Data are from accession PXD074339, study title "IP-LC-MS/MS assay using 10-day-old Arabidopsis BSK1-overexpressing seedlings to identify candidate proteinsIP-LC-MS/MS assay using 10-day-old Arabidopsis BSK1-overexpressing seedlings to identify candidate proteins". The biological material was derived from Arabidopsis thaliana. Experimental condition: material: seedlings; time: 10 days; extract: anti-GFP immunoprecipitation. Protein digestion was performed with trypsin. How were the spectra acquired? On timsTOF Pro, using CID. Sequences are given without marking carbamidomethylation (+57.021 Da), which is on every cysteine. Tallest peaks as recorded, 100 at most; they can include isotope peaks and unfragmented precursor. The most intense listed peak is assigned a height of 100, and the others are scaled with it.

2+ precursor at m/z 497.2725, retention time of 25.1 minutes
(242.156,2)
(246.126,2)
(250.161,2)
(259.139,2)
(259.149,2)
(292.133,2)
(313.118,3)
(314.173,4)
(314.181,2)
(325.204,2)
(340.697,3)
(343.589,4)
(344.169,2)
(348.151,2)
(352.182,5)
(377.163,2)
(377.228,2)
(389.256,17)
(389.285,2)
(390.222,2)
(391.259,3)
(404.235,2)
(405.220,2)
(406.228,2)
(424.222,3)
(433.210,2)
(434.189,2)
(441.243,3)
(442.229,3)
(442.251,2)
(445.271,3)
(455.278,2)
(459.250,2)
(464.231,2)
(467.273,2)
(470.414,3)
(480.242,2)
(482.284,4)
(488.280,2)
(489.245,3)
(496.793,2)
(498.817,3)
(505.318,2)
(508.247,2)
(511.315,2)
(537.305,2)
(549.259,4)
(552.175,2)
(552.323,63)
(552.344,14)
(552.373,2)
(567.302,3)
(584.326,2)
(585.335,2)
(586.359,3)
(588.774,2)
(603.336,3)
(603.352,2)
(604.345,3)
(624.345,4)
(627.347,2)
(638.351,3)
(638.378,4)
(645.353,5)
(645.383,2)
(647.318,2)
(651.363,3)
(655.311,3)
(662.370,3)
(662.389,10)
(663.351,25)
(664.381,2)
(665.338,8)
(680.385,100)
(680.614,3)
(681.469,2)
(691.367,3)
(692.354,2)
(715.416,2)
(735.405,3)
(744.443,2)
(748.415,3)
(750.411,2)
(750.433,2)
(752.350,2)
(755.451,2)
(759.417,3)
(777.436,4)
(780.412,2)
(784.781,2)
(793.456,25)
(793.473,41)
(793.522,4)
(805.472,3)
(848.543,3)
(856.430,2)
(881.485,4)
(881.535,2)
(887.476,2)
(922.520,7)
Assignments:
mz,ion
259.14,y2-17
292.13,internal QY
314.17,b3
340.70,y5^2
389.26,y3
405.22,internal IQY
424.22,b4-18
442.23,b4
488.28,p-18^2
552.32,y4
662.37,y5-18
663.35,y5-17
680.39,y5
793.46,y6
922.52,y7
Sequence: AEIQYITR
Match probability: 0.98
Chemical formula: C44H72N12O14
Calculated mass: 992.5291 Da
Error: +1.4 ppm
Share of listed intensity explained: 48%
Bond coverage: 5 of 7
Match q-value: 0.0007
Precursor neutral mass: 992.530 Da